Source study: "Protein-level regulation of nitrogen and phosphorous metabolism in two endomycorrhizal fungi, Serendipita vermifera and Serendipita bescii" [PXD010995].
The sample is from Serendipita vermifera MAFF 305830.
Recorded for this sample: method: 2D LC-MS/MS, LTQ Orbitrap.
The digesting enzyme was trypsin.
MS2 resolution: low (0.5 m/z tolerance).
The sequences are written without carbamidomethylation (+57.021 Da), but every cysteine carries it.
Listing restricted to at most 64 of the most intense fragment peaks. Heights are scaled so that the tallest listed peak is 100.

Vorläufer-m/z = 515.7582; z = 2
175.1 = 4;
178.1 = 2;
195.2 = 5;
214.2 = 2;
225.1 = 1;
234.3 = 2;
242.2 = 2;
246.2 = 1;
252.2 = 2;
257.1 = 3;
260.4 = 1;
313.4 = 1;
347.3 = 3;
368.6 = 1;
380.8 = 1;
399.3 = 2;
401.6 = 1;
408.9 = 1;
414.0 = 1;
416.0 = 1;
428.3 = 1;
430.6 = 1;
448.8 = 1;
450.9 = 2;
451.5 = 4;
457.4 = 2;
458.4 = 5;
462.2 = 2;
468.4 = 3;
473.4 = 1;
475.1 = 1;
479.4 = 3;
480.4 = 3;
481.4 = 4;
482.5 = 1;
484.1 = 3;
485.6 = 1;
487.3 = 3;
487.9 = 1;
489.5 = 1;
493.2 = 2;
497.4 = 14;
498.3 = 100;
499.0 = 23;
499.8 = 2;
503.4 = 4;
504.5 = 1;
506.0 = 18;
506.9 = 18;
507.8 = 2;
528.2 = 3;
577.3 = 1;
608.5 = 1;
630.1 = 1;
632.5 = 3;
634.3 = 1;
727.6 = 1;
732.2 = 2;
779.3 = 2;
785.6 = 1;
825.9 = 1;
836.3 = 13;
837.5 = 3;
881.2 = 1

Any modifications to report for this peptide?
Negative.

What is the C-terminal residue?
R = arginine.

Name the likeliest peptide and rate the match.
GHGFEGVTAR
Confidence in the match: 99%
Competing matches: none

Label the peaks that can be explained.
  175.1 y1
  347.3 y3
  503.4 y5
  632.5 y6
  836.3 y8
  487.3 y9(2+)
  195.2 b2
  399.3 b4
  528.2 b5
  506.9 precursor-H2O(2+)
  504.5 y5 isotope
  837.5 y8 isotope